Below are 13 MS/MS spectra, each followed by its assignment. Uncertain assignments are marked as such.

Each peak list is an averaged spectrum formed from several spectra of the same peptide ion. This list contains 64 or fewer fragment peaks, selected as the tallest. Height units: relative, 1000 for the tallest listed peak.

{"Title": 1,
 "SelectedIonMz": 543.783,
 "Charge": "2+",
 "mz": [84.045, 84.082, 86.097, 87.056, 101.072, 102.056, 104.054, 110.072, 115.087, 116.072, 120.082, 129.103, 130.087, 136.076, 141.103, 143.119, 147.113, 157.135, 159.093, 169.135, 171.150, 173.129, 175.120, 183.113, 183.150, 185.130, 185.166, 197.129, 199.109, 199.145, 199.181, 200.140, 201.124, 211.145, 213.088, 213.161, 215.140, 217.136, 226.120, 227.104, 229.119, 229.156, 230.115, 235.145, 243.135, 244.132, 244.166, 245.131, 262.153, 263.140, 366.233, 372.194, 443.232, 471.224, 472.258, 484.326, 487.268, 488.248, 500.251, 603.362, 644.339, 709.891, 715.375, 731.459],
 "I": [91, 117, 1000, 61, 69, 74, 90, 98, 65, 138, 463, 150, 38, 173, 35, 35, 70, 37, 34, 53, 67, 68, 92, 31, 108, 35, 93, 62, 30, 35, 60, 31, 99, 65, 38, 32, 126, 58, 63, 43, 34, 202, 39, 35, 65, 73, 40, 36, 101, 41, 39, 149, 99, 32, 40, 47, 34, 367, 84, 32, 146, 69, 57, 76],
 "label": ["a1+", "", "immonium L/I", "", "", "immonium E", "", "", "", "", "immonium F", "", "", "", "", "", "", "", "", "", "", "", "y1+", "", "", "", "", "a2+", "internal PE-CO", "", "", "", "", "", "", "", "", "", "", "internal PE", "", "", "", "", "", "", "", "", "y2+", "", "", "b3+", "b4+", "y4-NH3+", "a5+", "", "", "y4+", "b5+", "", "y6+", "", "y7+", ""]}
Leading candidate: E(pyro)LFAGVPESR
ID confidence: 99%

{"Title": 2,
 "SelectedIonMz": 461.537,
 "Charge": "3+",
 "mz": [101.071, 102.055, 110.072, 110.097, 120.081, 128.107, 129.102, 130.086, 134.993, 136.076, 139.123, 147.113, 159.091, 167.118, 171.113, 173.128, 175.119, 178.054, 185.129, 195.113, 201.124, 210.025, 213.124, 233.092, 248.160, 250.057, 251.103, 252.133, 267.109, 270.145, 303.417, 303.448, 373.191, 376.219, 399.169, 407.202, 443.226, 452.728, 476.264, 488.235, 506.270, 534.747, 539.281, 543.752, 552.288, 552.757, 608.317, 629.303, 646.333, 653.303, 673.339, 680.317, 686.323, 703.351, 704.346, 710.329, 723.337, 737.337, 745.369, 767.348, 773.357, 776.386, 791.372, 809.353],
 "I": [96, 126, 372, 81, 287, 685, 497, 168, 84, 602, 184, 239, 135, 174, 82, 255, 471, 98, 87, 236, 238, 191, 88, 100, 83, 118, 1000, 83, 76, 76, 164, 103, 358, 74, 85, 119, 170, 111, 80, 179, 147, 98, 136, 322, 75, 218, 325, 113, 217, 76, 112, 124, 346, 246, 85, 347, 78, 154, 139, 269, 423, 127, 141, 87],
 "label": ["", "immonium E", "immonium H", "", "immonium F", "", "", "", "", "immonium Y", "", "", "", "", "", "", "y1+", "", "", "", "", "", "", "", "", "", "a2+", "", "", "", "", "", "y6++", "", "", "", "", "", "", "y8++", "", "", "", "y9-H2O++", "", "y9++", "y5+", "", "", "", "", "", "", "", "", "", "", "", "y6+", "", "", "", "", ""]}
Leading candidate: DYETEHFNATR
ID confidence: 99%

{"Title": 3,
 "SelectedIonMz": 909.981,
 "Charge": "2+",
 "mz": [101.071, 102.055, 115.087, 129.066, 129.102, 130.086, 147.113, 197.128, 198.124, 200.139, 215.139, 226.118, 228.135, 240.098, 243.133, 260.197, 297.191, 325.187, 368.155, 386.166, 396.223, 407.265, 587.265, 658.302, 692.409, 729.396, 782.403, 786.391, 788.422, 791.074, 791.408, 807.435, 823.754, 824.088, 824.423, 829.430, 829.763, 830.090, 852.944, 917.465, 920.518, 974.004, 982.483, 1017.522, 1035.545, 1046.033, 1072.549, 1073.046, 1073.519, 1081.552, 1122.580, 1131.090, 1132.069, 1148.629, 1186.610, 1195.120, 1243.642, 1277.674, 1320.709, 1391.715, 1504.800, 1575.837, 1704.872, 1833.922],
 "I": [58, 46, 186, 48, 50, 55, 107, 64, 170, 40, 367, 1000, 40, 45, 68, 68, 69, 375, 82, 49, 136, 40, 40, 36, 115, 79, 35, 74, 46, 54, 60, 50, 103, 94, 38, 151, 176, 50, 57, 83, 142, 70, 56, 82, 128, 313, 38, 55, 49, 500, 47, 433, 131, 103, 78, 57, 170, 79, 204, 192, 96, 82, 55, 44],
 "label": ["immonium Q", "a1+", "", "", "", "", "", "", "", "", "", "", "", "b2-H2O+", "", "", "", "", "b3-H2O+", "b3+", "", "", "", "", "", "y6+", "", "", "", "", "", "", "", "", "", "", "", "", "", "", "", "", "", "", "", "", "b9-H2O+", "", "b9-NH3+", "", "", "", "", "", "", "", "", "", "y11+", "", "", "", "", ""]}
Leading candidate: EQQLPFFSLPGTLWR
ID confidence: 60%
Lower-ranked matches: VFGDRVSSPQWQATLK (10%)
Different peptides fit this precursor.

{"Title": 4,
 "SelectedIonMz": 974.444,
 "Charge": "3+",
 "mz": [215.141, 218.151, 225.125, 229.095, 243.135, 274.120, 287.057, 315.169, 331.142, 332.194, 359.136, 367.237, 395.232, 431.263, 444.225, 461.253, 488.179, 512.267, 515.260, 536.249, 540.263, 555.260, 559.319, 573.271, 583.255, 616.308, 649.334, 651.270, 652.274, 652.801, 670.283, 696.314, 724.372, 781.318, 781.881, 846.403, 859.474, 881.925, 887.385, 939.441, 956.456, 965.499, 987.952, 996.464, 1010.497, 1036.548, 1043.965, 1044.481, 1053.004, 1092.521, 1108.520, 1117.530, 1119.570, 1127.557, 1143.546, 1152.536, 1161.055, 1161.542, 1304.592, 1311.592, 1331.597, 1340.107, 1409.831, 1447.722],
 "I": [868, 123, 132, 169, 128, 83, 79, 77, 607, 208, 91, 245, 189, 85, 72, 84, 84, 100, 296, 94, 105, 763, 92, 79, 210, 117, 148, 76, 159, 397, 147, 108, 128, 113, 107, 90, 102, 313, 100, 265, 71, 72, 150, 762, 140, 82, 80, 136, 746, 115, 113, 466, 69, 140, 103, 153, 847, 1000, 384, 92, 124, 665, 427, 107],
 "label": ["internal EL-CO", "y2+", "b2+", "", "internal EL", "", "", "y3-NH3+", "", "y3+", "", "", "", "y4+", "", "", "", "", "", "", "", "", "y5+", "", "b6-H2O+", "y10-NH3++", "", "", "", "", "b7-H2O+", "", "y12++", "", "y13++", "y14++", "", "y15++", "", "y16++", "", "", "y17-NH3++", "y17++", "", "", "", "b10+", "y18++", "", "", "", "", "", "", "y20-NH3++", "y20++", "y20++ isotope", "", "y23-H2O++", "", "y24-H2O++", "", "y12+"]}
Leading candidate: E(pyro)IGN(deam)GFSELNDAEDQAERFQEQVNAK
ID confidence: 99%

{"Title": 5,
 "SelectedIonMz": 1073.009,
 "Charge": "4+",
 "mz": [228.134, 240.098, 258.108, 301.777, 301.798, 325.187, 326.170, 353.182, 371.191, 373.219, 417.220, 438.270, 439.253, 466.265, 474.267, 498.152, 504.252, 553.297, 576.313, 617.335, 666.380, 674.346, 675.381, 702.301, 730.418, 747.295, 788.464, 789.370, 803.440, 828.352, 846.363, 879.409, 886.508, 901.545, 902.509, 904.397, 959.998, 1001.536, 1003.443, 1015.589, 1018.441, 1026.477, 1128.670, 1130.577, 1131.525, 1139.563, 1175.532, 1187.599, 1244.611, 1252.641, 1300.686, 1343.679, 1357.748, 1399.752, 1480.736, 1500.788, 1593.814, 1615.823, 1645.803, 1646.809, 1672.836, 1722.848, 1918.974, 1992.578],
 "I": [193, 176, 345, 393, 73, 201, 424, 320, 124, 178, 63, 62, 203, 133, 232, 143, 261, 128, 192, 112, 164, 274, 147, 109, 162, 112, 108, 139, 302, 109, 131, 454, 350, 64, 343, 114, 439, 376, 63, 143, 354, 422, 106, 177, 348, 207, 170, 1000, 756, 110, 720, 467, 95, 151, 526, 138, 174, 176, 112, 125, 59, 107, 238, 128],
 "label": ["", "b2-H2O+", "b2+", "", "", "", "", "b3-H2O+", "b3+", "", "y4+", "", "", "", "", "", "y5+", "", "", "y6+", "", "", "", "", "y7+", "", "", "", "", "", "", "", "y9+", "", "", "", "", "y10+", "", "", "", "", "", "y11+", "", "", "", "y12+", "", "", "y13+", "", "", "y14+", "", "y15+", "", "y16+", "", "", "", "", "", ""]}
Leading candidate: EQIEEAARM(ox)AYAM(ox)DFINKMDNGLDTVIGEN(deam)GVLLSGGQR
ID confidence: 40%
Lower-ranked matches: EQIEEAARM(ox)AYAMDFINKM(ox)DNGLDTVIGEN(deam)GVLLSGGQR (30%); EQIEEAARMAYAM(ox)DFINKM(ox)DNGLDTVIGEN(deam)GVLLSGGQR (20%)
Too few site-determining ions to place the modification firmly.

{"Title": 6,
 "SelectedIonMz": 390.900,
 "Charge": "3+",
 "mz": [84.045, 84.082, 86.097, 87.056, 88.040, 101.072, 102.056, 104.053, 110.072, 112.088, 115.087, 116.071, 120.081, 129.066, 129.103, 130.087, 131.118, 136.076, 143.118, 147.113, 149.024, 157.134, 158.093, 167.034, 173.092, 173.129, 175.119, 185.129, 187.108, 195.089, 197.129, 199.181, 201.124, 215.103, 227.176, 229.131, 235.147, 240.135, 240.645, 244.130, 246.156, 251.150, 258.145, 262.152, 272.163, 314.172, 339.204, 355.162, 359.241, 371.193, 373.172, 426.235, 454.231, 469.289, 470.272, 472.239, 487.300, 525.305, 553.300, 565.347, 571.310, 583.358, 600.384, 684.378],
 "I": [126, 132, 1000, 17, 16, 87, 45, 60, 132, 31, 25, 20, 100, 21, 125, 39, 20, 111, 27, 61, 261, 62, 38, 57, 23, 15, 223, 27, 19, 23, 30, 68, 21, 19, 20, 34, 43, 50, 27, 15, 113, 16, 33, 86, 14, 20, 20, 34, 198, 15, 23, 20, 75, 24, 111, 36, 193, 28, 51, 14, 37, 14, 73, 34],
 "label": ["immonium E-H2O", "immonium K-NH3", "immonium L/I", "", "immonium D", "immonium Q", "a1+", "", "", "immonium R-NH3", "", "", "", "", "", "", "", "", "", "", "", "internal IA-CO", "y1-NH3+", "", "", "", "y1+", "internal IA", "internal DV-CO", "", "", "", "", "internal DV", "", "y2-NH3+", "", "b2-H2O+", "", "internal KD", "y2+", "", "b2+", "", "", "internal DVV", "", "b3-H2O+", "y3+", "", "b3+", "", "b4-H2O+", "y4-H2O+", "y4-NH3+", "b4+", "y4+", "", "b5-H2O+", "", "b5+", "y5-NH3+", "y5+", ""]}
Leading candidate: EKDVVLQIAR
ID confidence: 99%

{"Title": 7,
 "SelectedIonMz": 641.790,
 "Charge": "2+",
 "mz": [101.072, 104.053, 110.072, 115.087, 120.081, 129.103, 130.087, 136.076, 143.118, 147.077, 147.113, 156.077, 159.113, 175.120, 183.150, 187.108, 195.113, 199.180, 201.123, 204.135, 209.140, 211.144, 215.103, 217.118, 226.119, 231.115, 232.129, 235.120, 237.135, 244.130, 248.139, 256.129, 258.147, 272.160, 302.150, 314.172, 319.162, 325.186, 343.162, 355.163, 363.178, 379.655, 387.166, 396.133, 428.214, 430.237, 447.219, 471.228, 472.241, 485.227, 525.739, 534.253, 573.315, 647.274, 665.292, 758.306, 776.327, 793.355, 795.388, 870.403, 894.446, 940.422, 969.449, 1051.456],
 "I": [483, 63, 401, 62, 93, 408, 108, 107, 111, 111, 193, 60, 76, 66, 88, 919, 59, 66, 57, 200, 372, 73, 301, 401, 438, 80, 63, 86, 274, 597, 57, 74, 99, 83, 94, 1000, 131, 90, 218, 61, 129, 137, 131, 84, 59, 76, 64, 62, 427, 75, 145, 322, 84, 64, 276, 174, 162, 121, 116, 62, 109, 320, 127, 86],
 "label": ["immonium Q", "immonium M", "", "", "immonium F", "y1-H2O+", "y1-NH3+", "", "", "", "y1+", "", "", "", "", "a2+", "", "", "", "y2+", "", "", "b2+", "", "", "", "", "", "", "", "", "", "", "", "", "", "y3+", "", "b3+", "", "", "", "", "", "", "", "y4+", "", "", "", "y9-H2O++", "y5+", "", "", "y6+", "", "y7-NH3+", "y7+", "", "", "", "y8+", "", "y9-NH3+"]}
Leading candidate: DVQFQMSQDGK
ID confidence: 99%

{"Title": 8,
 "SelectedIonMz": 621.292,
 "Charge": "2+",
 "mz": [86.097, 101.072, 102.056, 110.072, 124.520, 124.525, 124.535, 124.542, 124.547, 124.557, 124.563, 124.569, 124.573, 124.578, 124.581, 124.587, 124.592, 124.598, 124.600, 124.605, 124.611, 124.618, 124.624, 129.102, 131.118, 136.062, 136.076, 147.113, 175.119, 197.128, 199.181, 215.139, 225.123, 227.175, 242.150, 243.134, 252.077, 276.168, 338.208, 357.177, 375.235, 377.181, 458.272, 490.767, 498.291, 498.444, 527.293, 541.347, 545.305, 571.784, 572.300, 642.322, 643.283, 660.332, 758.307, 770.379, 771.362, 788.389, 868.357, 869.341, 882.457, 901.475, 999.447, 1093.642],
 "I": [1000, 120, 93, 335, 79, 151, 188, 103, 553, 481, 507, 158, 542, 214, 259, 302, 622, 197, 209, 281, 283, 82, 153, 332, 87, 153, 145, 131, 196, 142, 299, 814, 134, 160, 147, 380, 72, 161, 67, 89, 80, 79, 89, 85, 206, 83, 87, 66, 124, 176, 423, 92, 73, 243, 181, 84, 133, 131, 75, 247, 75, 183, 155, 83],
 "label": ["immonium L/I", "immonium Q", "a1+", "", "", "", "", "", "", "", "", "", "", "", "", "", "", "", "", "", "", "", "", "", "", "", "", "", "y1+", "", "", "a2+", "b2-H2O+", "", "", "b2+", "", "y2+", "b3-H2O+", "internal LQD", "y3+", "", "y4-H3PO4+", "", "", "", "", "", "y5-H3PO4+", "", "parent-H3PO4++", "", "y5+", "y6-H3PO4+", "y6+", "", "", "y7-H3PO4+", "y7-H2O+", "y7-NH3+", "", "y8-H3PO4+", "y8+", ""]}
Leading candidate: EILQDST(ph)VTR
ID confidence: 70%
Lower-ranked matches: EILQDS(ph)TVTR (25%)
Too few site-determining ions to place the modification firmly.

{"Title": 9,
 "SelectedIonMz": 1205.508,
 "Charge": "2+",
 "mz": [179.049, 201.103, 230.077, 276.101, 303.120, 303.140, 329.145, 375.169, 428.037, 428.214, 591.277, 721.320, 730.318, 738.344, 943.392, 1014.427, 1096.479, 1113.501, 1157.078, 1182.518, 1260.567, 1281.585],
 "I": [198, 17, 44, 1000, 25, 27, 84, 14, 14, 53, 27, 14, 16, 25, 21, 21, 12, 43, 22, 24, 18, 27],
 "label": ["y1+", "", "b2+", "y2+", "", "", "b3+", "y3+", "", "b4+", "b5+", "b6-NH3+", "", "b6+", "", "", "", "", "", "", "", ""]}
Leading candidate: DNVVYFPNTAS(ph)C(cam)GTATAVSVPC(cam)
ID confidence: 20%
Lower-ranked matches: DNVVYFPNTASC(cam)GTATAVS(ph)VPC(cam) (20%); DNVVYFPNTASC(cam)GTAT(ph)AVSVPC(cam) (15%); DNVVYFPNTASC(cam)GT(ph)ATAVSVPC(cam) (15%)
Too few site-determining ions to place the modification firmly.

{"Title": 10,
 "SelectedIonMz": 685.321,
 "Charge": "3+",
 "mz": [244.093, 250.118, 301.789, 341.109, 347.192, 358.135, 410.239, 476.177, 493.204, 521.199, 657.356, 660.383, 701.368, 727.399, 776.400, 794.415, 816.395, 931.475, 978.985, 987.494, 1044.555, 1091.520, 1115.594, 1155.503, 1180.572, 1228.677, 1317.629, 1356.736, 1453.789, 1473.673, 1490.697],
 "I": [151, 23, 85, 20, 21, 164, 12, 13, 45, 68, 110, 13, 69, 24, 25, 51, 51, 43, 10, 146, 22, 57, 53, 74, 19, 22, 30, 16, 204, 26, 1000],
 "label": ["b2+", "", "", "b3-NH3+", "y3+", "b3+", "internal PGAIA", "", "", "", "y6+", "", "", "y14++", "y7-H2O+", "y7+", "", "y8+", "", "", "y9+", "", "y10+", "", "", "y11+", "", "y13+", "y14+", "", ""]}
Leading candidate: DQNY(ph)PGAIAIHHPNVAEK
ID confidence: 99%

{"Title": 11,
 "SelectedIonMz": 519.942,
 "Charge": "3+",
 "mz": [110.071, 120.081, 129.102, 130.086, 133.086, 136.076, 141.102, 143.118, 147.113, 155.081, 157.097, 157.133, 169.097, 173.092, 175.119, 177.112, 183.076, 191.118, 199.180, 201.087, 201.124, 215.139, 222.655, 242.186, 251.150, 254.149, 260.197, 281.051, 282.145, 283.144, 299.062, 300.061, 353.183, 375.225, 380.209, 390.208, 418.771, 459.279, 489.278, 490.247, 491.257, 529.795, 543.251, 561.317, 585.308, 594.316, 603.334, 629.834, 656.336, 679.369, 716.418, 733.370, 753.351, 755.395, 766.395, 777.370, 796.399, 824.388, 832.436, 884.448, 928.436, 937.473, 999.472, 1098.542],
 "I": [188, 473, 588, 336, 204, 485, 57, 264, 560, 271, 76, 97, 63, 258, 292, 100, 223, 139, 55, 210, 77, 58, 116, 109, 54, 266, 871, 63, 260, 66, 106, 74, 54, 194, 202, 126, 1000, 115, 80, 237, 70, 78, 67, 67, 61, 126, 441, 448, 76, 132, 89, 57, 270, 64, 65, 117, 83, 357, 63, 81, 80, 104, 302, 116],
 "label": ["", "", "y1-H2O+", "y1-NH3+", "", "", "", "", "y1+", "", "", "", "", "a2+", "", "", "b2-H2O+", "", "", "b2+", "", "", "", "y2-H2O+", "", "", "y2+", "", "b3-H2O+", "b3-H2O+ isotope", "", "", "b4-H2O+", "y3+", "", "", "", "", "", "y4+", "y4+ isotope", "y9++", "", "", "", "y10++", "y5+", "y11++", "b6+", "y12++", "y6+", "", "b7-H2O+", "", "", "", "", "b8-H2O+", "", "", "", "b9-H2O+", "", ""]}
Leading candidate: EAVAERDAIIDDLK
ID confidence: 99%

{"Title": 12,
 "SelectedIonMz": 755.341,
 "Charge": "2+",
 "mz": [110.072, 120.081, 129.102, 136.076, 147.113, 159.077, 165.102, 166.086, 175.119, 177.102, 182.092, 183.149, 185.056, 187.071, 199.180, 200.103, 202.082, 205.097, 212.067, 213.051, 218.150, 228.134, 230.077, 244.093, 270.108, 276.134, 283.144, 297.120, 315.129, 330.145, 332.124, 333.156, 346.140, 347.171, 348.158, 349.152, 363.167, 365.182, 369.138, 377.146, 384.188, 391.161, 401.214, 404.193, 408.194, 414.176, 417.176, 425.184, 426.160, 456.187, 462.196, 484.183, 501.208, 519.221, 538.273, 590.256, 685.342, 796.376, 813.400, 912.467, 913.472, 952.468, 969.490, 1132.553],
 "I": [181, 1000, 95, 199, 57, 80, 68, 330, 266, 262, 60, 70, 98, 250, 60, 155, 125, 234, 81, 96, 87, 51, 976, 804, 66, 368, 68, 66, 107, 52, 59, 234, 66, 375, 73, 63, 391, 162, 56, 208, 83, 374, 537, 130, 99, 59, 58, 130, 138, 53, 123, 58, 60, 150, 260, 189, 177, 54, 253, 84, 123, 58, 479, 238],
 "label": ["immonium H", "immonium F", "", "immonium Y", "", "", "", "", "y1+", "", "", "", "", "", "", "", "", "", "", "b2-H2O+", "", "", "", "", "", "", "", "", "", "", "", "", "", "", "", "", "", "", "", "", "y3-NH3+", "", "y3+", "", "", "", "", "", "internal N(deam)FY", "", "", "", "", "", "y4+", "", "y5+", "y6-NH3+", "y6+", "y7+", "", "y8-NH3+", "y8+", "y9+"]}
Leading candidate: DN(deam)FYGVQFHPER
ID confidence: 99%

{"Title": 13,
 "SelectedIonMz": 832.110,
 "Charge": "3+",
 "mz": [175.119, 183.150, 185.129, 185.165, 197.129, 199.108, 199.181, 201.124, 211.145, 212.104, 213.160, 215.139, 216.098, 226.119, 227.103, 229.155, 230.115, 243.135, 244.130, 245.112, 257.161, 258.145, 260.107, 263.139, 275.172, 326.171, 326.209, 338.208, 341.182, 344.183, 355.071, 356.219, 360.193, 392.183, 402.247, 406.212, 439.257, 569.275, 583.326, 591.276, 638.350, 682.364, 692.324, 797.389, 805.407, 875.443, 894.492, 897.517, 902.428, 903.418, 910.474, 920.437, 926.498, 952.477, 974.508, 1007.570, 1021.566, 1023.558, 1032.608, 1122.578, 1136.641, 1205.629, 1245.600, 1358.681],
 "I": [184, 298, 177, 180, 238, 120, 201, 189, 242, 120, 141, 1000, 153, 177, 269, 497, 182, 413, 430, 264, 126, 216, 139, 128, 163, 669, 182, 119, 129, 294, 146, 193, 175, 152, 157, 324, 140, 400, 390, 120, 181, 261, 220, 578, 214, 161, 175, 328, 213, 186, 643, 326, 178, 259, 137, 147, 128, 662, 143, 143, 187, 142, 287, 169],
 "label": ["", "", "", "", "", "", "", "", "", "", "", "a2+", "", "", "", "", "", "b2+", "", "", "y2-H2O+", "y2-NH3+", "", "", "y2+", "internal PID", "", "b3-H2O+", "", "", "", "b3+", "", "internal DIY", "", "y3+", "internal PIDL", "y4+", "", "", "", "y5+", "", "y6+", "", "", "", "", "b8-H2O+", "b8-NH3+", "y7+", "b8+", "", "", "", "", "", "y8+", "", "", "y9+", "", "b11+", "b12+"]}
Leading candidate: EIIFNSDTPIDLILLDIYMQK
ID confidence: 99%

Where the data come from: Material from Escherichia coli was analysed. Dissociation method: HCD.